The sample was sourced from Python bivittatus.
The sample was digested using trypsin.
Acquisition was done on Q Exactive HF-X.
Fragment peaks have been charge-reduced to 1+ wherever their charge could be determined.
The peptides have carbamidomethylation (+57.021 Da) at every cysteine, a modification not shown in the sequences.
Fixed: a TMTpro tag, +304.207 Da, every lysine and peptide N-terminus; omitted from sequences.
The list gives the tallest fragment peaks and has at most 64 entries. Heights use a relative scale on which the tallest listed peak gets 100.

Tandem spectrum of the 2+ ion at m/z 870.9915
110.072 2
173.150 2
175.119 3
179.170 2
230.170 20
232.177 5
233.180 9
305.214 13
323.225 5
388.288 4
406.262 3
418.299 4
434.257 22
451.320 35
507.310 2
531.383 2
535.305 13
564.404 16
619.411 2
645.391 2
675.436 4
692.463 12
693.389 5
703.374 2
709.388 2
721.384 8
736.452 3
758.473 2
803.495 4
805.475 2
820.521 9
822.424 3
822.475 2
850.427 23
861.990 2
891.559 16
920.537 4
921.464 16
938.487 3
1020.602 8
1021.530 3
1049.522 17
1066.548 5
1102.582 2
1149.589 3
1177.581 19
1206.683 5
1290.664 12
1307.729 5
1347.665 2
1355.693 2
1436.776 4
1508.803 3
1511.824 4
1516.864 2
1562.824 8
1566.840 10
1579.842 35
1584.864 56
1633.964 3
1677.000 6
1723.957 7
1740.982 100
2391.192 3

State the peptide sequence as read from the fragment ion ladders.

From precursor m/z 870.9915 and charge 2+, the neutral mass comes to 1739.968 Da.

Here is the y series, read from the C-terminus and starting from water plus a proton (19.018):
y1 451.320: +432.302 = K(+304.21)
y2 564.404: +113.084 = L/I
y3 692.463: +128.059 = Q
y4 820.521: +128.058 = Q
y5 891.559: +71.038 = A
y6 1020.602: +129.043 = E
y7 1206.683: +186.081 = W
y8 1307.729: +101.046 = T
From the final y ion to the full peptide (MH+): 433.25 = E with the terminal +304.21

We read the b series from the N-terminus, starting from a proton (1.007):
b1 434.257: +433.250 = E with the terminal +304.21
b2 535.305: +101.048 = T
b3 721.384: +186.079 = W
b4 850.427: +129.043 = E
b5 921.464: +71.037 = A
b6 1049.522: +128.058 = Q
b7 1177.581: +128.059 = Q
b8 1290.664: +113.083 = L/I
Mass difference, last b ion to MH+ minus H2O: 432.30 = K(+304.21)

Sequence matched: ETWEAQQLK (theoretical mass 1739.970 Da). These steps cannot tell L from I.

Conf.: very strong
Marked peaks: 305.214 cleaved tag; 406.262 a1; 434.257 b1; 451.320 y1; 507.310 a2; 535.305 b2; 564.404 y2; 675.436 y3-NH3; 692.463 y3; 693.389 a3; 703.374 b3-H2O; 721.384 b3; 803.495 y4-NH3; 820.521 y4; 850.427 b4; 861.990 prec-H2O^2+; 891.559 y5; 921.464 b5; 1020.602 y6; 1021.530 a6; 1049.522 b6; 1149.589 a7; 1177.581 b7; 1206.683 y7; 1290.664 b8; 1307.729 y8; 1740.982 prec